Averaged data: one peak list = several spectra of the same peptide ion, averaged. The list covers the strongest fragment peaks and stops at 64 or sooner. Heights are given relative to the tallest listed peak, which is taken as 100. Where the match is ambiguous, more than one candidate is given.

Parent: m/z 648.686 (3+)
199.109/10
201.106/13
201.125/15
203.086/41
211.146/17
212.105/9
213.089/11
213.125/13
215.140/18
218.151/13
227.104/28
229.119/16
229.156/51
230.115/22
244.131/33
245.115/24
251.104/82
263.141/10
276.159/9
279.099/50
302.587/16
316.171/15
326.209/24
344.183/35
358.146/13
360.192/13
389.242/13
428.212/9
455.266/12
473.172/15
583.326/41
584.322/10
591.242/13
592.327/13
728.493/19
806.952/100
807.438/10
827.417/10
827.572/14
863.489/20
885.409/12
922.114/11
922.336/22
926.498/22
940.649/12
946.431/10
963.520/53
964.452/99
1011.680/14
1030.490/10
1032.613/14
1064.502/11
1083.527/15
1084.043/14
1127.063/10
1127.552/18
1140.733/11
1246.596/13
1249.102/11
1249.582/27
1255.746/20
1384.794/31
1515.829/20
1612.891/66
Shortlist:
  MALPM[Oxidation]EDEALVLLLIEK, 70%
  M[Oxidation]ALPMEDEALVLLLIEK, 15%
  none of these, 15%
Localization is not certain.
Protein match: Selenocysteine-specific elongation factor (selB, P14081)
Location: 448-464
Interpreted peaks for the first candidate:
203.086	b2
276.159	y2
316.171	b3
389.242	y3
728.493	y6
827.572	y7
940.649	y8
1011.680	y9
1140.733	y10
1255.746	y11
1384.794	y12

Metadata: The sample comes from Escherichia coli. Fragmentation: HCD.